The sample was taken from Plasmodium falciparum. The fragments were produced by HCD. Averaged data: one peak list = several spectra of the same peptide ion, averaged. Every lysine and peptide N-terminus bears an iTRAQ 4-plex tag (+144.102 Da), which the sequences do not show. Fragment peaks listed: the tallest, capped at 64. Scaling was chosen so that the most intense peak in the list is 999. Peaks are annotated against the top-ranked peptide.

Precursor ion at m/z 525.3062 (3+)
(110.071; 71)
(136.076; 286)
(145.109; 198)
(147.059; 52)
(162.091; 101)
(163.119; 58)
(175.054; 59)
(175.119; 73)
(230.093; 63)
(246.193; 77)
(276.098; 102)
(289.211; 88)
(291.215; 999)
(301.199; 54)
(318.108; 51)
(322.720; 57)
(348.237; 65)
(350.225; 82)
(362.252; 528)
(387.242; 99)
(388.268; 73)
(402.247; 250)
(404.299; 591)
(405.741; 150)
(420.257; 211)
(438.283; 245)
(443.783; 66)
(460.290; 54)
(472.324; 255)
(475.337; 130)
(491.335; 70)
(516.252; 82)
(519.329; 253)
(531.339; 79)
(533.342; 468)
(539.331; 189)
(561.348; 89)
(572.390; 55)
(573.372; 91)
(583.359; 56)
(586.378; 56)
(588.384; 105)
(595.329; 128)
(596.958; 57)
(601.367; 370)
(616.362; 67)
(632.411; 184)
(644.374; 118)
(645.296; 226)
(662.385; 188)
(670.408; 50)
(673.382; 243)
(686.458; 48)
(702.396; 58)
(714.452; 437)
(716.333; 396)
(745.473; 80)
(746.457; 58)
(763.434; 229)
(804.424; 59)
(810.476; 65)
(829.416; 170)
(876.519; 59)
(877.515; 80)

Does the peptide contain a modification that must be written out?
No modification to report.

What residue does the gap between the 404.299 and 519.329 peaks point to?
The separation is 115.030, consistent with aspartate (D) at residue mass 115.027.

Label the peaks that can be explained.
y1 291.22 | y2 404.30 | y3 519.33 | y4 632.41 | b3 516.25 | b4 645.30 | b5 716.33 | b6 829.42 | cleaved tag 145.11

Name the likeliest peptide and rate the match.
NQEEAILLDLK [99%]

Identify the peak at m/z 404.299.
The peak at m/z 404.299 comes from y2, that is, the last 2 residues (LK), charge 1+.

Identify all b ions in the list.
b3, b4, b5 and b6.

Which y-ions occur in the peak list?
y1, y2, y3 and y4.